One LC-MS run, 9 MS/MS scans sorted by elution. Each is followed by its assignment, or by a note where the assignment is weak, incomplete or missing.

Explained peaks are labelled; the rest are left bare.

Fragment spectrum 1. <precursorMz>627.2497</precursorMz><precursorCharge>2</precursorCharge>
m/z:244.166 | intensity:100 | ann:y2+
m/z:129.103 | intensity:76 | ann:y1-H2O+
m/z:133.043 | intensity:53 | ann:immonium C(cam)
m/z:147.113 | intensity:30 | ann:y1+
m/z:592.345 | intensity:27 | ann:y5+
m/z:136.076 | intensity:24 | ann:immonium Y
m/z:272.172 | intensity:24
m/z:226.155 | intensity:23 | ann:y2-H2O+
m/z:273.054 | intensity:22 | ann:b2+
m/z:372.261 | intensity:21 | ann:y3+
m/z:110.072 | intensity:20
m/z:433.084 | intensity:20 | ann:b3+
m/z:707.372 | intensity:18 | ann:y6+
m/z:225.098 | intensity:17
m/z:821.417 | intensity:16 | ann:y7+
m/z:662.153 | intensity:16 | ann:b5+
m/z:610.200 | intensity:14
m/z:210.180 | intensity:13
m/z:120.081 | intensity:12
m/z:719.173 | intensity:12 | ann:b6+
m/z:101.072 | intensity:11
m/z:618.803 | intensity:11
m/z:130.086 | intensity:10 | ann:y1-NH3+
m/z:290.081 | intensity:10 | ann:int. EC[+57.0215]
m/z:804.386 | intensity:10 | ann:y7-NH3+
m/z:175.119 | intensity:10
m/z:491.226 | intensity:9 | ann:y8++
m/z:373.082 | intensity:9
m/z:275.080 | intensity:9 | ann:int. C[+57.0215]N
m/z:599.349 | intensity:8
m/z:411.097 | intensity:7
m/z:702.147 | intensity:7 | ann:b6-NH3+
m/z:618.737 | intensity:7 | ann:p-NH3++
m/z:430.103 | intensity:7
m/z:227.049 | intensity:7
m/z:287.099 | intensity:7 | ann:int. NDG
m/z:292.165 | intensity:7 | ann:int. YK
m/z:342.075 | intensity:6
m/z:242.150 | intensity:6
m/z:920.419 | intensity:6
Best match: C[+39.9949]EC[+57.0215]NDGYKPK
ID confidence: more likely than not
Lower-ranked matches: none

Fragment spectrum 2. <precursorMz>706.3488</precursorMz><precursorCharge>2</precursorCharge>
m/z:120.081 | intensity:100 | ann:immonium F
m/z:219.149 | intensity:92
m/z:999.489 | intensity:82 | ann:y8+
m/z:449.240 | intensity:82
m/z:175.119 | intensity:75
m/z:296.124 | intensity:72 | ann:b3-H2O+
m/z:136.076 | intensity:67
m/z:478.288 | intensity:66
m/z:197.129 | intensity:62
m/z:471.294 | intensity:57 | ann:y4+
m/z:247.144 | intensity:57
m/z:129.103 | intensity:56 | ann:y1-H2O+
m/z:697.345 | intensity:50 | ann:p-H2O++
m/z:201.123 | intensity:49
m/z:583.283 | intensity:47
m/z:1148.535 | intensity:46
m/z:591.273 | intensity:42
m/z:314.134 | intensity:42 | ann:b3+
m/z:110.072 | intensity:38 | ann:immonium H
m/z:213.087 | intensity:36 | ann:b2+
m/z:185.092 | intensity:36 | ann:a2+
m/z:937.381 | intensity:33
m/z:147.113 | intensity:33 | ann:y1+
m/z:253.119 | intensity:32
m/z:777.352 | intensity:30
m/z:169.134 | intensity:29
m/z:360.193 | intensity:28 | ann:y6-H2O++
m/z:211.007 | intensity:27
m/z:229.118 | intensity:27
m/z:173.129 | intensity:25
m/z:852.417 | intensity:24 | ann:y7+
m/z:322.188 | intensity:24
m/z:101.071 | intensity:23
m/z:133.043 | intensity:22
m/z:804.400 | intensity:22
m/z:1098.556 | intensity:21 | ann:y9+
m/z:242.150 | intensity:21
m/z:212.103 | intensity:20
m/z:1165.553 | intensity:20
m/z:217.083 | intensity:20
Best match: DPTVFDEHPNLK
ID confidence: almost certain
Lower-ranked matches: none
Source protein: glutathione transferase (LOC116306842, A0A6P8IZ88)

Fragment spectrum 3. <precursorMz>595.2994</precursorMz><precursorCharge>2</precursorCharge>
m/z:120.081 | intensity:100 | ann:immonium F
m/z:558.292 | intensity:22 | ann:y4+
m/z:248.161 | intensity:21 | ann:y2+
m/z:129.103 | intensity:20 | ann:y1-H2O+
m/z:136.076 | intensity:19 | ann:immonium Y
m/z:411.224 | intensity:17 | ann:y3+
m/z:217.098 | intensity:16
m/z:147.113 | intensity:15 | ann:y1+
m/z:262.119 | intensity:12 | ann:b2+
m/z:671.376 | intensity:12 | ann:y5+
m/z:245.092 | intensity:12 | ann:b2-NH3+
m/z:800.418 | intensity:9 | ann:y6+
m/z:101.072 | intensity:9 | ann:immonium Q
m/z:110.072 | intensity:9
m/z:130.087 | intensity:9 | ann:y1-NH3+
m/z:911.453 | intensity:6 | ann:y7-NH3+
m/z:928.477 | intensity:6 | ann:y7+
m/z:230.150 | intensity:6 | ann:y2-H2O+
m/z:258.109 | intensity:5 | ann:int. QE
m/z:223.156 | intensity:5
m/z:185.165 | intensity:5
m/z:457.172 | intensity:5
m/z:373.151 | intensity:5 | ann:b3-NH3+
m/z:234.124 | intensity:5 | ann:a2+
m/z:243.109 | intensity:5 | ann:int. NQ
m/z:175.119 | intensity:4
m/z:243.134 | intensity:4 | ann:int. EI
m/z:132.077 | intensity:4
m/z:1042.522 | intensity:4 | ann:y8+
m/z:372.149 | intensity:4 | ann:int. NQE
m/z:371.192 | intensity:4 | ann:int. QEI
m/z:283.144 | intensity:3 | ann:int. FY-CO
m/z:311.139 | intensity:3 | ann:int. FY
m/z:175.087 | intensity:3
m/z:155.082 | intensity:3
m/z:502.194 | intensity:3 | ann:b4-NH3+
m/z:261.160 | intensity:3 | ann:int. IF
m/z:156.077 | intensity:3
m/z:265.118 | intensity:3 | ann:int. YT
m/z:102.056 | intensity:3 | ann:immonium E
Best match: FNQEIFYTK
ID confidence: almost certain
Lower-ranked matches: none
Source protein: Vitellogenin-1-like isoform X1 (LOC116292966, A0A6P8HU09)

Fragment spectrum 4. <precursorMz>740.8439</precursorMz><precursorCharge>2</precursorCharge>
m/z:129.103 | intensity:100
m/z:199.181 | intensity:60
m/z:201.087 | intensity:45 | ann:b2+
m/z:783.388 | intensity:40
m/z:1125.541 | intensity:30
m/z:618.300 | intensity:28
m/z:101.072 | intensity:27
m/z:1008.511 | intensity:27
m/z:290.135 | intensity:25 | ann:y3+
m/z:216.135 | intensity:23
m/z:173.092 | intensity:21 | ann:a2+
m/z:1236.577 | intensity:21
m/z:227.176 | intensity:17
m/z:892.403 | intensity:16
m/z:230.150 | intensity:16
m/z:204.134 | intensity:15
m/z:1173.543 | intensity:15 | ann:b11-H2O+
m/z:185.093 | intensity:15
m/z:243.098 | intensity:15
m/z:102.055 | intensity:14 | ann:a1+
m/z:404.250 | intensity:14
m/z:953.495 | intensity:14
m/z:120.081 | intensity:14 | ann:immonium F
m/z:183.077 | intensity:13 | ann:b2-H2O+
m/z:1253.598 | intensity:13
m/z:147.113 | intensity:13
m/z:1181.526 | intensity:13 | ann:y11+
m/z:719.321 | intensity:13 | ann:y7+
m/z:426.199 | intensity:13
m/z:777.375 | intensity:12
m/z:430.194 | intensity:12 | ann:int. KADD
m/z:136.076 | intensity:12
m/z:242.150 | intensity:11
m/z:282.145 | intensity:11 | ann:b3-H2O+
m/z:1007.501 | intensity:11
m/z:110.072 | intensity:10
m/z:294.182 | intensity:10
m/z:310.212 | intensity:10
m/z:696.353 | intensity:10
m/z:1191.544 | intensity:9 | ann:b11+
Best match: EAVDSFIKADDPSS
ID confidence: more likely than not
Lower-ranked matches: none

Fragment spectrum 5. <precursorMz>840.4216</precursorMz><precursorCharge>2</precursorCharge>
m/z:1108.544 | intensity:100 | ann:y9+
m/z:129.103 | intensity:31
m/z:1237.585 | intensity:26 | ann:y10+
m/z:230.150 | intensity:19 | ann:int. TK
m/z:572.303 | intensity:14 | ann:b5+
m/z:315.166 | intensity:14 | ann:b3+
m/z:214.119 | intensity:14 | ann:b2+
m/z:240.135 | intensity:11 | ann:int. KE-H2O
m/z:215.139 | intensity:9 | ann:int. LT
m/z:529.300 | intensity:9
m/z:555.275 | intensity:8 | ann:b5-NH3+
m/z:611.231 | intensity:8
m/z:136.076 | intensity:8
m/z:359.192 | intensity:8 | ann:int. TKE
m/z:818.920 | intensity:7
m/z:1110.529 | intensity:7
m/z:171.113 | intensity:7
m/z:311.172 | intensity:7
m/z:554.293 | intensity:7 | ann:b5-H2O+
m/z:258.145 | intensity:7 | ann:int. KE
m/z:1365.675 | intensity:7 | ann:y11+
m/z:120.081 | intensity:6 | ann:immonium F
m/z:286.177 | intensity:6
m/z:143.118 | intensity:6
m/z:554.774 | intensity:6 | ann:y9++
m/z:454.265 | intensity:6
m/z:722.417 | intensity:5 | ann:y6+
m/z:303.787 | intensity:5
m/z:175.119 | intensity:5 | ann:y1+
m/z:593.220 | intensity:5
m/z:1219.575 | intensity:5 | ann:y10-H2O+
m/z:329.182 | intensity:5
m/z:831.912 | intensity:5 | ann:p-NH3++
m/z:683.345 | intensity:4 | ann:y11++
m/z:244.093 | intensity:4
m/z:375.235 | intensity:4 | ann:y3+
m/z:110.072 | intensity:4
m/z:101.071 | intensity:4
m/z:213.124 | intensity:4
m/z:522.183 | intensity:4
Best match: [+43.0058]-GLTKEPC[+57.0215]EFTVVTR
ID confidence: highly likely
Lower-ranked matches: none
Source protein: Filamin-A-like (LOC116305872, A0A6P8IWE9)

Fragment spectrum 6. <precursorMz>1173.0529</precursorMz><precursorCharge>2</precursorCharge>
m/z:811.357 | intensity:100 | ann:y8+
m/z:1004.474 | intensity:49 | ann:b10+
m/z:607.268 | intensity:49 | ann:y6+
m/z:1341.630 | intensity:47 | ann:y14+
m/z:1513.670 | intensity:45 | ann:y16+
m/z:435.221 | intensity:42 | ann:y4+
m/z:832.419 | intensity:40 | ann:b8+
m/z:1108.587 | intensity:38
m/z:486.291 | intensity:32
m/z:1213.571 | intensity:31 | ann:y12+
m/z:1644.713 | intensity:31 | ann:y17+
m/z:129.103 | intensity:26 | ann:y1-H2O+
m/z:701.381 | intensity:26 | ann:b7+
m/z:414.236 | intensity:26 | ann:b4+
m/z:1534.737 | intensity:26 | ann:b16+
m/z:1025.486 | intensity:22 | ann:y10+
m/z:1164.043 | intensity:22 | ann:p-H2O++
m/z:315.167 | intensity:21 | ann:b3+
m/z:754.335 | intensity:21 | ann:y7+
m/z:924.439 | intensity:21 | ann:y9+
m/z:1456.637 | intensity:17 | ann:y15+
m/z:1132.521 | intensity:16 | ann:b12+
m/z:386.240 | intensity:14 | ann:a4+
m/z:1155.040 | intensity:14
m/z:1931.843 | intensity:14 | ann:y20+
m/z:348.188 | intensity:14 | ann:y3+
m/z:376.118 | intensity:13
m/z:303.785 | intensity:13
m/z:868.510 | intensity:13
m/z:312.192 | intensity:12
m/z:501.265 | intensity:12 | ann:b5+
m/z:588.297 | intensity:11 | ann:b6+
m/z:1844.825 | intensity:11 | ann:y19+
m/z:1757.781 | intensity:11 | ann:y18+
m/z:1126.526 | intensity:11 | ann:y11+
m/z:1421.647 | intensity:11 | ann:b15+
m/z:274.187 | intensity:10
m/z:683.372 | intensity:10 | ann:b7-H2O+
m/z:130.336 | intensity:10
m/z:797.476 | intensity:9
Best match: KADVSSLMGN[+0.9840]GASTTIGFGDSSNK
ID confidence: almost certain
Lower-ranked matches: none
Source protein: Histone-binding protein N1/N2-like isoform X1 (LOC116293519, A0A6P8HW04)

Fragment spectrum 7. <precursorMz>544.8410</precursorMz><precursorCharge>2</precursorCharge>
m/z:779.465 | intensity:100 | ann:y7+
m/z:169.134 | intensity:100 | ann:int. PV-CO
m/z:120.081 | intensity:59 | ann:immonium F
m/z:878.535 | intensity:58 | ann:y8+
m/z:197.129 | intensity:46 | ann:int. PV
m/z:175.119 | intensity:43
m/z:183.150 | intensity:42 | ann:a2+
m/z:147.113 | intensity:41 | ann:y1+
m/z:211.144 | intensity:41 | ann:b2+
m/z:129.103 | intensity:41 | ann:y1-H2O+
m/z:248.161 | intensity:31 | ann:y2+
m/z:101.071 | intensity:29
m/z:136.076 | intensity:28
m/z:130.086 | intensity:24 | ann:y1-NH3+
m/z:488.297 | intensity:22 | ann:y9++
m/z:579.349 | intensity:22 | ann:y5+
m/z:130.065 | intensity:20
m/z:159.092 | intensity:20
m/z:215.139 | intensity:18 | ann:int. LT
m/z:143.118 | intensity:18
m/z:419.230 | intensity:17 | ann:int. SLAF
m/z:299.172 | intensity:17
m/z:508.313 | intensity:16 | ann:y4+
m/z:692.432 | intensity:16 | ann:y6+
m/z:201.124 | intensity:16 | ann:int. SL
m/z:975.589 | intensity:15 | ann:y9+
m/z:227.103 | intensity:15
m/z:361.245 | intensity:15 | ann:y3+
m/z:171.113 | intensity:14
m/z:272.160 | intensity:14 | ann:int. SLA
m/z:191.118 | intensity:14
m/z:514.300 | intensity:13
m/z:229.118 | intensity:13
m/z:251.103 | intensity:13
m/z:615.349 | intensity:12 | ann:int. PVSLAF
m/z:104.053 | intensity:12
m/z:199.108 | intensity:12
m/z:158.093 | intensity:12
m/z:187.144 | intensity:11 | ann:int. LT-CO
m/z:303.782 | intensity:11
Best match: LPVSLAFLTK
ID confidence: almost certain
Lower-ranked matches: none
Source protein: Protein scribble homolog (LOC116293185, A0A6P8HJ82)

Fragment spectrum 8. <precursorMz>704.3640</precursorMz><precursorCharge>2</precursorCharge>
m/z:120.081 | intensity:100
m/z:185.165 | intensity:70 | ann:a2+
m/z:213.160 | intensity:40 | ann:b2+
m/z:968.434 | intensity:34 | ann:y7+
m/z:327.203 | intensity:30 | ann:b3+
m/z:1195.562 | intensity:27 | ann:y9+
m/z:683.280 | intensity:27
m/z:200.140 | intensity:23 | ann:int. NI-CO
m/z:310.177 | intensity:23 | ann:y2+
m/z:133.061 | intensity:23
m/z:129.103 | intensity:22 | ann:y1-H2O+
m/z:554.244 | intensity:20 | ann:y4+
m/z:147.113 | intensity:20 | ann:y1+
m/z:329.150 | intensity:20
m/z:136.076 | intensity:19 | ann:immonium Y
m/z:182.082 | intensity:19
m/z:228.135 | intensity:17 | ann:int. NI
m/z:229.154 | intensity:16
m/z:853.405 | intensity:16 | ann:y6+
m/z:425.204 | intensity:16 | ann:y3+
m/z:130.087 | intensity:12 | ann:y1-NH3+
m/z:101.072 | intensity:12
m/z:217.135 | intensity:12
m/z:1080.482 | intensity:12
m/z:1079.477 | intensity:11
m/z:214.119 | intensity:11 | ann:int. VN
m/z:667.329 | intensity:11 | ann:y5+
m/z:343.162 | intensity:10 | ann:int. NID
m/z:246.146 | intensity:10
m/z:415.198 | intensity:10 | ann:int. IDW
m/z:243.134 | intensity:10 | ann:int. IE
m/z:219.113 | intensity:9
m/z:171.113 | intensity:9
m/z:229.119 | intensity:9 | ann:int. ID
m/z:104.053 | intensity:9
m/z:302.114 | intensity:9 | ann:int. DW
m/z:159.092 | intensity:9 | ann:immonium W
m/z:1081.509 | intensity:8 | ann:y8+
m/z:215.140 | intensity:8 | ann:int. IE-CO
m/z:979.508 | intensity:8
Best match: IVNIDWIEDYK
ID confidence: almost certain
Lower-ranked matches: none
Source protein: Hemicentin-1-like (LOC116304112, A0A6P8IRY4)

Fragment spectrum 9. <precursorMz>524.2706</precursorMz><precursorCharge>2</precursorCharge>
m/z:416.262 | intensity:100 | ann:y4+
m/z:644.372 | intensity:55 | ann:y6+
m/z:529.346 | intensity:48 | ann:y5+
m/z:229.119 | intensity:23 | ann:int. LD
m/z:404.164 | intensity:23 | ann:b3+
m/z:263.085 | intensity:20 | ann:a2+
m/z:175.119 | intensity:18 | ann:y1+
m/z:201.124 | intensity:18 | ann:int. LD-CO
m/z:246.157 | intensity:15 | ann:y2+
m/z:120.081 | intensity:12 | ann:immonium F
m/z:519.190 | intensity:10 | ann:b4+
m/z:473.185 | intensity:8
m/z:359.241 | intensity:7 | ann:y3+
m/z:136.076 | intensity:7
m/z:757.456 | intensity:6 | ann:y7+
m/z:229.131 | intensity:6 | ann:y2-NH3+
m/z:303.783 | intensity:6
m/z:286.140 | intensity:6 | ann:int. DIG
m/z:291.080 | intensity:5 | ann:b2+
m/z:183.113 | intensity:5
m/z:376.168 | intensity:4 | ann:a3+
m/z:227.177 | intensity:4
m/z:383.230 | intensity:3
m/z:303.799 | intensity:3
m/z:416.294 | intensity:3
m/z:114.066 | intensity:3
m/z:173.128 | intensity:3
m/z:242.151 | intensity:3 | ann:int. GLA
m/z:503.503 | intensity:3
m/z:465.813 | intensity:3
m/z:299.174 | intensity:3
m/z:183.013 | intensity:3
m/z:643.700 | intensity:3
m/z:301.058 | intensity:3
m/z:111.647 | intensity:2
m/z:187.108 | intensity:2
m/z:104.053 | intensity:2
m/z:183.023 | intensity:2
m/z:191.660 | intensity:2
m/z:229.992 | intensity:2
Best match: C[+39.9949]FLDIGLAR
ID confidence: more likely than not
Lower-ranked matches: none

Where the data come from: The biological source of the sample is Actinia fragacea. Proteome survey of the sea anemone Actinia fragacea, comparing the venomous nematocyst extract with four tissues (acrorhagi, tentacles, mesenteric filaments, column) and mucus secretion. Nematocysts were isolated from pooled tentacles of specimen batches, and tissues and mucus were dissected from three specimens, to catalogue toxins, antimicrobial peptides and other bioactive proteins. Sample conditions: extract: SDT buffer protein extract, trypsin digest. The protease here was trypsin. The instrument in this experiment was Q Exactive HF; ions were fragmented by HCD.